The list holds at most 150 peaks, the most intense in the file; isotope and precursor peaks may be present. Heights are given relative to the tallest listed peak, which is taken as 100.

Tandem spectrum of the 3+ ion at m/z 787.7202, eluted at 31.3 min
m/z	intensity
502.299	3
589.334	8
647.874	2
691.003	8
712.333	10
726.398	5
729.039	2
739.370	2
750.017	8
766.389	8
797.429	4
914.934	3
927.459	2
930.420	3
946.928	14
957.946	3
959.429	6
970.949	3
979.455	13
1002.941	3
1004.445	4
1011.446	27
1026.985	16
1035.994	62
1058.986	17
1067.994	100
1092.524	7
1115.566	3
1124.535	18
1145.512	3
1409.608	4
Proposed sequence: IILEEM[+15.9949]EREFEEAHSGINAK, strong, 90%
PTMs: oxidation on M6; Chemical formula: C101H161N27O36S; Monoisotopic mass: 2360.1318 Da; Explained intensity: 80%; Backbone bonds with an ion: 8 of 19
Interpreted peaks: 502.299 is y5 | 589.334 is y6 | 712.333 is y18(3+) | 726.398 is y7 | 766.389 is precursor-64(3+) | 797.429 is y8 | 914.934 is y16-64(2+) | 930.420 is b15(2+) | 946.928 is y16(2+) | 979.455 is y17-64(2+) | 1002.941 is y17-17(2+) | 1011.446 is y17(2+) | 1035.994 is y18-64(2+) | 1058.986 is y18-18(2+) | 1067.994 is y18(2+) | 1124.535 is y19(2+)

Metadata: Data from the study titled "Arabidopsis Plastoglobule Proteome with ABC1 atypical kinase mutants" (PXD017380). The sample was obtained from Arabidopsis thaliana. Sample conditions: strain: Col-0; time: 2.5 weeks growth; medium: soil, 16 hour photoperiod. For digestion, trypsin was used. Mass spectrometer: Q Exactive.